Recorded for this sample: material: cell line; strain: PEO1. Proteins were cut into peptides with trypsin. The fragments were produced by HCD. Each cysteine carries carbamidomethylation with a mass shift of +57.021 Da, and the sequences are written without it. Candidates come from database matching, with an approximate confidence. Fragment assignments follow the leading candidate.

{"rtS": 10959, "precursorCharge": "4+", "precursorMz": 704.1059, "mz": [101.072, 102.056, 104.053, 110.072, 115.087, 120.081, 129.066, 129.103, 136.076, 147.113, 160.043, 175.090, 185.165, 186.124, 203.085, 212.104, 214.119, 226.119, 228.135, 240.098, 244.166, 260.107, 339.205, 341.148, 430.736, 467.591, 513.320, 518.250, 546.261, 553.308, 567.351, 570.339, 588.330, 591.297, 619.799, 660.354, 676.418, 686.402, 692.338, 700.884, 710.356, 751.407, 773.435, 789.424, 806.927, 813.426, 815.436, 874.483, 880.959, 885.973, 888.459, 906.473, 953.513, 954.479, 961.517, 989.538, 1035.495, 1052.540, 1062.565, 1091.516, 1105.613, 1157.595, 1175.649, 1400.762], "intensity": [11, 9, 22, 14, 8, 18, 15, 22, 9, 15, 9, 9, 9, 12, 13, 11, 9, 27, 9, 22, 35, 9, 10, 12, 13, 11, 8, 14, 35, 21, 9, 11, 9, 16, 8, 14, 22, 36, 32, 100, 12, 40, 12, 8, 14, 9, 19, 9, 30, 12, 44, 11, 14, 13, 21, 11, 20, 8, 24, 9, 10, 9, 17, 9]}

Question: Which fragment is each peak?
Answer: y12 2+ (700.884), b8-H2O (888.459), y13 2+ (751.407), y2 (244.166), b6-H2O (692.338), y15 2+ (880.959), internal PQ (226.119), y9 (1062.565), immonium M (104.053), b2-H2O (240.098), y1-H2O (129.103), y8 (961.517), b9-H2O (1035.495), y14 2+ (815.436), y10 (1175.649), b5-H2O (591.297), y1 (147.113), y14-NH3 2+ (806.927), immonium H (110.072), b9-H2O 2+ (518.250), y5 (660.354), y16 2+ (954.479), y6 (773.435), b6 (710.356), b3-H2O (341.148), b8 (906.473), immonium Q (101.072), y12 3+ (467.591), internal PQL (339.205), internal MQ (260.107), y12 (1400.762), y7 (874.483), y10 2+ (588.330), a1 (102.056), y18 2+ (1052.540)

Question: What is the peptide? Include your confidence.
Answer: EQTLHTPVM[Oxidation]MQTPQLTSTIMREPK 0.98

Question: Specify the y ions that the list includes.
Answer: y1, y2, y5, y6, y7, y8, y9, y10, y12, y13, y14, y15, y16 and y18.

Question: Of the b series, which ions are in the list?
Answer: b6 and b8.

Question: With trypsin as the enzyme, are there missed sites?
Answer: 1 left uncut: after R21.